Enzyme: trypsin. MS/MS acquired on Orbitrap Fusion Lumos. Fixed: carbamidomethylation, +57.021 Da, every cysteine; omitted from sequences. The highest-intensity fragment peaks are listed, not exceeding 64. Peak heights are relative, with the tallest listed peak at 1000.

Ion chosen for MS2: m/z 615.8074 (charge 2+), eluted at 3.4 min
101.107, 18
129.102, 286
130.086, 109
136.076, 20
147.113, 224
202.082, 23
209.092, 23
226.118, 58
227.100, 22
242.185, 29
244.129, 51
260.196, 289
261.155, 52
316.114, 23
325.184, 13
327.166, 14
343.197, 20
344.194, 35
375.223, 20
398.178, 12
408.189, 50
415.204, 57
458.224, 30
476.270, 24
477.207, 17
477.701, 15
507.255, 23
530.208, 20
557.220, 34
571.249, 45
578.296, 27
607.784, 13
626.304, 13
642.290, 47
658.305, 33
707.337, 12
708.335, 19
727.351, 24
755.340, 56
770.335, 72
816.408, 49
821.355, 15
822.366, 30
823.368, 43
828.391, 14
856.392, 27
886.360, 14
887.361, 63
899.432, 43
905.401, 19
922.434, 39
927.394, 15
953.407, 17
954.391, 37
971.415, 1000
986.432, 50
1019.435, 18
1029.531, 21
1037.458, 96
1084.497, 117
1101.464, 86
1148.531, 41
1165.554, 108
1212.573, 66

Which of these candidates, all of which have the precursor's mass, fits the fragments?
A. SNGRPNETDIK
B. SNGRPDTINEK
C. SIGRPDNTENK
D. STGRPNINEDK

A - SNGRPNETDIK.

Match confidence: 99%
Peak labels:
* 101.107 = imm K
* 129.102 = y1-H2O
* 130.086 = y1-NH3
* 147.113 = y1
* 202.082 = b2
* 242.185 = y2-H2O
* 260.196 = y2
* 375.223 = y3
* 398.178 = b4-NH3
* 415.204 = b4
* 476.270 = y4
* 477.207 = b9-H2O^2
* 477.701 = b9-NH3^2
* 557.220 = PNETD internal
* 626.304 = b6
* 727.351 = a7
* 755.340 = b7
* 816.408 = y7
* 828.391 = a8
* 856.392 = b8
* 953.407 = b9-H2O
* 954.391 = b9-NH3
* 971.415 = b9
* 1029.531 = y9
* 1084.497 = b10
Further peaks fit a co-eluting peptide: KDVDEAYM[+15.9949]NK [z=2] - b2 244.129, y2 261.155, b3 343.197, y3 408.189, b4 458.224, y4 571.249, y5 642.290, b6 658.305, y7 886.360